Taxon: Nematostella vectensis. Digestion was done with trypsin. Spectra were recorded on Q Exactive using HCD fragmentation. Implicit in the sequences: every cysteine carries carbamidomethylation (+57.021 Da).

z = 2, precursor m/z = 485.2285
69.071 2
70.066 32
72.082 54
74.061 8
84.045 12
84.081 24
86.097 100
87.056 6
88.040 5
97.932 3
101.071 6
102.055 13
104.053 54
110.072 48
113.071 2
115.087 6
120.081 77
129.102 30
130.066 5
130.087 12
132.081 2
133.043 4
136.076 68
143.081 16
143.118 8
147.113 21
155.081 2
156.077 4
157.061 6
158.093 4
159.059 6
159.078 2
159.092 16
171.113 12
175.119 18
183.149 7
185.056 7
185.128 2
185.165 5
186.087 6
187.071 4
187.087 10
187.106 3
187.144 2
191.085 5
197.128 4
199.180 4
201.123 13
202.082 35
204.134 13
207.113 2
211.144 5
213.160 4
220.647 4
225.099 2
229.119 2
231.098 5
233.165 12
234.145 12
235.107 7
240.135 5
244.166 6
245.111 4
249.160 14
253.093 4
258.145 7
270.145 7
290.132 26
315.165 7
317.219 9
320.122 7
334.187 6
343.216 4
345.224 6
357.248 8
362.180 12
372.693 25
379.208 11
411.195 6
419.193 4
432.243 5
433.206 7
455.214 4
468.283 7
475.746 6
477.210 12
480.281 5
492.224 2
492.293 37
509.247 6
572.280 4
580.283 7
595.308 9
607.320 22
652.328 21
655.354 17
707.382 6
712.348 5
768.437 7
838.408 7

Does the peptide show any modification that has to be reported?
No, nothing to report.

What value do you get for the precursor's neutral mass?
Computed: 968.442 Da. Method: (m/z − 1.00728) × 2.

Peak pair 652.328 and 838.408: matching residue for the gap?
It works out to 186.080, which fits tryptophan (W) (residue mass 186.079).

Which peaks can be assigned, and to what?
147.113 = y1 +K, 234.145 = y2 +S, 480.281 = y4 +FV, 595.308 = y5 +D, 652.328 = y6 +G, 838.408 = y7 +W, 129.102 = y1-H2O, 130.087 = y1-NH3, 411.195 = y7-NH3²⁺, 290.132 = a2, 320.122 = int GDF, 419.193 = int GDFV, 72.082 = imm(V), 84.081 = imm(K-NH3), 88.040 = imm(D), 104.053 = imm(M), 120.081 = imm(F), 159.092 = imm(W)

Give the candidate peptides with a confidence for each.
{"MWGDFVSK": "99%"}
Looks chimeric with: KEPIEDFYDIGK/3 at m/z 485.24, with 204.134 = y2, 258.145 = b2, 317.219 = y3, 432.243 = y4, 468.283 = b4, 712.348 = b6